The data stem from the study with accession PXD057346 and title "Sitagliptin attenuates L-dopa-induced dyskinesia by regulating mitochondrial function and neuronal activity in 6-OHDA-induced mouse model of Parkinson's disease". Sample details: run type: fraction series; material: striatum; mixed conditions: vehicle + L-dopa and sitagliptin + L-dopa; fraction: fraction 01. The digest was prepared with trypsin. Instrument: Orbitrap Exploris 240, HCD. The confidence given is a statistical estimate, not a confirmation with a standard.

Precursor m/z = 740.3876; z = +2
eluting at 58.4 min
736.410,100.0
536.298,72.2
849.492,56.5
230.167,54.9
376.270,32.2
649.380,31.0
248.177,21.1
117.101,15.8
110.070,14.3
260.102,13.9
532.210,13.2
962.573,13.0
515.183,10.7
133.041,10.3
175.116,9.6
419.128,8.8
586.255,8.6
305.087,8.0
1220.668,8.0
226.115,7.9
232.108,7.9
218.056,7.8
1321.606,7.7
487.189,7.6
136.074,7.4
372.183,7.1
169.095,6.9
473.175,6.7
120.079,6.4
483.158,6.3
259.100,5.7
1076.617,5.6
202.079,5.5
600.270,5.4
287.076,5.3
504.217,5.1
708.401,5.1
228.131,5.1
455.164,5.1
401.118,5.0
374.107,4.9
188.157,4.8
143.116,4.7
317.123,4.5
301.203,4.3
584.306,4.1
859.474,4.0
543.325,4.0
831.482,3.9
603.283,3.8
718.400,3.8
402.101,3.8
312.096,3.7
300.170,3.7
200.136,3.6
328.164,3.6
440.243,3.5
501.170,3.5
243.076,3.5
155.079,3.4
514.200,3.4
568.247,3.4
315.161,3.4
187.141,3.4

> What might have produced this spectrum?
* VC[Carbamidomethyl]GSNLLSIC[Carbamidomethyl]K[TMT6plex] - 99%

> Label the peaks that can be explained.
C(cam) immonium	133.041
internal-NL-CO	200.136
internal-SN	202.079
internal-C[Carbamidomethyl]G	218.056
internal-NL	228.131
cleaved tag	230.167
a2	232.108
internal-GSN	259.100
b2	260.102
internal-C[Carbamidomethyl]GS-H2O	287.076
internal-C[Carbamidomethyl]GS	305.087
internal-SNL	315.161
b3	317.123
internal-GSNL	372.183
y1	376.270
internal-C[Carbamidomethyl]GSN	419.128
b5-NH3	501.170
y2	536.298
y3	649.380
y4-H2O	718.400
y4	736.410
y5-H2O	831.482
y5	849.492
y6	962.573
y7	1076.617
y9	1220.668

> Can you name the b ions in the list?
b2 and b3.

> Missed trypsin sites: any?
Missed sites: 0.

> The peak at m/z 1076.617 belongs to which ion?
m/z 1076.617: y7, the last 7 residues (NLLSICK), charge 1+.

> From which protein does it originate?
Myelin proteolipid protein (Plp1, P60202), residues 219 to 229.